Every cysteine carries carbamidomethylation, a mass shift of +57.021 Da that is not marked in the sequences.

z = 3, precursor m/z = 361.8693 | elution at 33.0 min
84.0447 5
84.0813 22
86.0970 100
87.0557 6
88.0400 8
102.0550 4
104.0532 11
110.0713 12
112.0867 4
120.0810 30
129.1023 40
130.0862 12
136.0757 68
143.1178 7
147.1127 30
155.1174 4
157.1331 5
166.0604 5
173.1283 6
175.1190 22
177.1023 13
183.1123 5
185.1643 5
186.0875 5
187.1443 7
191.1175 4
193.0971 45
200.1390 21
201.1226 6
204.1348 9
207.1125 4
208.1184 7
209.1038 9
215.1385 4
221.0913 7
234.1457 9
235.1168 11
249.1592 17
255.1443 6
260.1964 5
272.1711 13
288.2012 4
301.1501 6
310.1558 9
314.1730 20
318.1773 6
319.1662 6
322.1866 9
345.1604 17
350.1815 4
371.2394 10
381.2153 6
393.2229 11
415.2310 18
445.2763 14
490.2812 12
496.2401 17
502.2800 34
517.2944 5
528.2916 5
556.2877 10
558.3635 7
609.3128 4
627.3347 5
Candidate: AHLAYIPNGK
Certainty: 50%
Other contenders: AHIAYIPNGK [50%]
Leucine and isoleucine cannot be told apart here.
Precursor neutral mass: 1082.586 Da
Interpreted peaks under the best match: {"y1+": 147.1127, "y2+": 204.1348, "y3+": 318.1773, "y4+": 415.2310, "y4++": 208.1184, "b2+": 209.1038, "b3+": 322.1866, "b4+": 393.2229, "b5+": 556.2877, "y1-H2O+": 129.1023, "y1-NH3+": 130.0862, "y3-NH3+": 301.1501, "a5+": 528.2916, "imm. K-NH3": 84.0813, "imm. L/I": 86.0970, "imm. N": 87.0557, "imm. H": 110.0713, "imm. Y": 136.0757}

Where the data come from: The proteins were cleaved with trypsin.